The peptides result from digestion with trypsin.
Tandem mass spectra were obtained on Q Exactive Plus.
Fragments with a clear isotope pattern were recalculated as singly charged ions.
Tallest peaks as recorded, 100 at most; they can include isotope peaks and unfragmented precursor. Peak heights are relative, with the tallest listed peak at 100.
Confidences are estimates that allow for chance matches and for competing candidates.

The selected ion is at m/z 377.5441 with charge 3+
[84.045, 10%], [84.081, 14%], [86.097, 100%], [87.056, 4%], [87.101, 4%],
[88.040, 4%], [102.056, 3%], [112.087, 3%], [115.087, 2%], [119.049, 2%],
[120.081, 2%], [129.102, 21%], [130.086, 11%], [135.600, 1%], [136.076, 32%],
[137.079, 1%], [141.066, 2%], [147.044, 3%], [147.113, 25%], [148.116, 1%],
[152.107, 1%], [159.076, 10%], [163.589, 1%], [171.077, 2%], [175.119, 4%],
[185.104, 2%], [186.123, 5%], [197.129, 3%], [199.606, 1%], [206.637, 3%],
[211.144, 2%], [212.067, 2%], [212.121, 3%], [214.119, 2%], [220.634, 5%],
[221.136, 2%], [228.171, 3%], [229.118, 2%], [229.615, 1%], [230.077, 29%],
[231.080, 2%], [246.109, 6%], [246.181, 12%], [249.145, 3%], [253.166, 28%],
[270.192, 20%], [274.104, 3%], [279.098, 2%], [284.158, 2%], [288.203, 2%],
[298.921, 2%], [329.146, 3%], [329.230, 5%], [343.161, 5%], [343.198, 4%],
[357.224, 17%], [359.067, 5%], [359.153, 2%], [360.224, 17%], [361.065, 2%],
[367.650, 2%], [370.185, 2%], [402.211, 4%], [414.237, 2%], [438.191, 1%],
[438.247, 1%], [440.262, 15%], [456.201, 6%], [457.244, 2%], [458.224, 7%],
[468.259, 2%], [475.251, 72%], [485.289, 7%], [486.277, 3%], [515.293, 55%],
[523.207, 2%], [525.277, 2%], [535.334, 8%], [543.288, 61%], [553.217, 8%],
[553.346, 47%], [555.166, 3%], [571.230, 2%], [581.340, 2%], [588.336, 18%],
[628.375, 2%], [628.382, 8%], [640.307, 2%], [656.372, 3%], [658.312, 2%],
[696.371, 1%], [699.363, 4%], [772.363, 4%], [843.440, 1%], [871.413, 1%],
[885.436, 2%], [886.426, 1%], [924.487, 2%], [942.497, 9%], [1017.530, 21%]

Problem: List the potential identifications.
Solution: LRSE[+57.0215]IDNVK
Probability: 90%
Alternatives: -

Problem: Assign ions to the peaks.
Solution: 84.08 imm K-NH3 | 86.10 imm L/I | 87.06 imm N | 87.10 imm L/I isotope | 88.04 imm D | 112.09 imm R-NH3 | 129.10 y1-H2O+ | 130.09 y1-NH3+ | 135.60 b2++ | 147.11 y1+ | 148.12 y1+ isotope | 186.12 NV-CO internal | 214.12 NV internal | 228.17 y2-H2O+ | 229.12 ID internal | 229.62 y4-NH3++ | 230.08 DN internal | 231.08 DN internal isotope | 246.11 SE[+57.0215]-CO internal | 246.18 y2+ | 253.17 b2-NH3+ | 270.19 b2+ | 274.10 SE[+57.0215] internal | 329.15 DNV internal | 329.23 a3+ | 343.16 IDN internal | 343.20 y3-NH3+ | 357.22 b3+ | 360.22 y3+ | 457.24 y4-H2O+ | 458.22 y4-NH3+ | 475.25 y4+ | 515.29 a4+ | 525.28 b4-H2O+ | 543.29 b4+ | 588.34 y5+ | 628.38 a5+ | 656.37 b5+ | 885.44 b7+ | 1017.53 y8+

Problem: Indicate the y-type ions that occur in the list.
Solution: y1, y2, y3, y4, y5 and y8.